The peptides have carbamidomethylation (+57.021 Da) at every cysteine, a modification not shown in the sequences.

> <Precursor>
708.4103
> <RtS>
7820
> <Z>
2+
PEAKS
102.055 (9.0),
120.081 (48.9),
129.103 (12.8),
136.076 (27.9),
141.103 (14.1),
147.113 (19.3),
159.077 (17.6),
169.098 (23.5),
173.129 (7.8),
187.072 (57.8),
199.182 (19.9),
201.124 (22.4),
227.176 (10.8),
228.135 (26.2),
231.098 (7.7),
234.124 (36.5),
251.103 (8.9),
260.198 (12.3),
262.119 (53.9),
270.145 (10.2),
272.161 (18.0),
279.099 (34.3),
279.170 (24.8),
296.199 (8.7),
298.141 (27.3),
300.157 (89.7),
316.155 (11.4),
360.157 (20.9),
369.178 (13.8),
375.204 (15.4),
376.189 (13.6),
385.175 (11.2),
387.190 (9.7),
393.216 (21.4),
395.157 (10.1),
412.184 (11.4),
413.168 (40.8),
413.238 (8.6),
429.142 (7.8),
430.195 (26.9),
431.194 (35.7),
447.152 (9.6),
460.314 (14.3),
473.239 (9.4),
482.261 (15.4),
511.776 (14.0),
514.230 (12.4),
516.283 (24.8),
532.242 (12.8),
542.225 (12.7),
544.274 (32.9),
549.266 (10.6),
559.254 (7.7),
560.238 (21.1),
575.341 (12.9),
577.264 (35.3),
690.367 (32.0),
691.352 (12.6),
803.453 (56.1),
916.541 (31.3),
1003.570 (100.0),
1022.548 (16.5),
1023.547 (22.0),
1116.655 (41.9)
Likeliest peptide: GEILSLLDDSLIK
Posterior probability: 99%
Chemical formula: C63H110N14O22 | Cleavages seen: 10 of 12 | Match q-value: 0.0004 | Protein match: 14-3-3 domain-containing protein (NEMVEDRAFT_v1g104509, A7S4S2) | Position in protein: 99-111 | Taxon: Nematostella vectensis | Precursor neutral mass: 1414.806 Da | Order taken from the database: G1-E2, S10-L11
Peak identities: 147.113 is y1, 260.198 is y2, 460.314 is y4, 575.341 is y5, 690.367 is y6, 803.453 is y7, 916.541 is y8, 1003.570 is y9, 1116.655 is y10, 187.072 is b2, 300.157 is b3, 413.238 is b4, 129.103 is y1-H2O, 482.261 is b5-H2O, 159.077 is a2, 272.161 is a3, 102.055 is immonium E

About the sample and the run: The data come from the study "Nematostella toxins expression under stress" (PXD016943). The sample comes from Nematostella vectensis. Experimental condition: material: whole polyps (3 females pooled); strain: North Carolina population; treatment: control (20 °C, normal conditions). Protease: trypsin. Spectra were acquired by HCD fragmentation; the instrument was Q Exactive.